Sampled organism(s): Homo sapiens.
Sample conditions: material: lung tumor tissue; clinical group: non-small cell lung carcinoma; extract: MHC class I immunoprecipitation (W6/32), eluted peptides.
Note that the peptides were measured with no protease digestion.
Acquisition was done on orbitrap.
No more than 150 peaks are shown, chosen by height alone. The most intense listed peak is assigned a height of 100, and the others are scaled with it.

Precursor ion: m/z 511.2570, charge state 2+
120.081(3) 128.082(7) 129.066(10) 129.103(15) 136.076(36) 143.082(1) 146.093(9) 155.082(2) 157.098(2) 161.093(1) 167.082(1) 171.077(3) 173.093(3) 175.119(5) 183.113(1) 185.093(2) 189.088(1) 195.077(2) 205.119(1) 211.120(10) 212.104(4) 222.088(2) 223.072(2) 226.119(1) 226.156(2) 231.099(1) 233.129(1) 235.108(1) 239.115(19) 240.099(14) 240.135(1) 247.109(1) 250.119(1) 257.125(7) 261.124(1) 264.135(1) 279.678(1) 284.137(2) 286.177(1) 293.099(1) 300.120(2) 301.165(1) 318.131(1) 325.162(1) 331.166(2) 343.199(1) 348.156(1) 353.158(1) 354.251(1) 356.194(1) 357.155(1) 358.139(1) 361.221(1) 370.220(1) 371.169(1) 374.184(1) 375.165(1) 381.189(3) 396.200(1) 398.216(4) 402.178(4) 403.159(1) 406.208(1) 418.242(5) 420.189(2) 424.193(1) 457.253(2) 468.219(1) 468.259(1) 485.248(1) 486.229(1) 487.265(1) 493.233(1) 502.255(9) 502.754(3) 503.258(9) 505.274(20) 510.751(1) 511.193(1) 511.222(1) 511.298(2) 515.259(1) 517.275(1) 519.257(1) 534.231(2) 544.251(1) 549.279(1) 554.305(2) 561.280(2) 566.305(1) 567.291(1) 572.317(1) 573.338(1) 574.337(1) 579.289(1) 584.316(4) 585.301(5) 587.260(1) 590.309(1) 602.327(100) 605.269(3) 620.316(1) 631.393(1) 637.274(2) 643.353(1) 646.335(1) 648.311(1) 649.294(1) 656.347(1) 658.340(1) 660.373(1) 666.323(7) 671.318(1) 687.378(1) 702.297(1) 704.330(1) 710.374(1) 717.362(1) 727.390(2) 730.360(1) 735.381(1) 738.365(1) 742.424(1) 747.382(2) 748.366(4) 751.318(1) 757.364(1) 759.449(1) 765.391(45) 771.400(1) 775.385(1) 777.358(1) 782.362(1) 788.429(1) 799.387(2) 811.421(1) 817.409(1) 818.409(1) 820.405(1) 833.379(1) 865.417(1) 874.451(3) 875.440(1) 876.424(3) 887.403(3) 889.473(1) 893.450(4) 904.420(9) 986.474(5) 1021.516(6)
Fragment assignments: 602.327 -> y6, 765.391 -> y7, 136.076 -> imm(Y), 505.274 -> y5, 239.115 -> b2-18, 240.099 -> b2-17, 502.255 -> p-18^2, 257.125 -> b2, 1021.516 -> p, 418.242 -> y4, 585.301 -> y6-17, 402.178 -> b3-18, 584.316 -> y6-18, 748.366 -> y7-17, 893.450 -> y8, 398.216 -> int(PSGR), 887.403 -> b8-17, 876.424 -> y8-17, 502.754 -> p-18^2 isotope, 747.382 -> y7-18, 185.093 -> int(PS), 157.098 -> int(PS-28), 420.189 -> b3, 799.387 -> b7-18, 485.248 -> int(PSGRS), 205.119 -> y2, 167.082 -> int(PS-18), 403.159 -> b3-17, 233.129 -> int(YP-28), 487.265 -> y5-18, 261.124 -> int(YP), 361.221 -> y3, 875.440 -> y8-18, 301.165 -> int(SGR), 348.156 -> int(YPS)
Best match: QQYPSGRSV (0.99)
Chemical formula: C43H68N14O15 | Theoretical neutral mass: 1020.4989 Da | Error: +0.6 ppm | Intensity explained: 61% | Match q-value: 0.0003 | Organism: Homo sapiens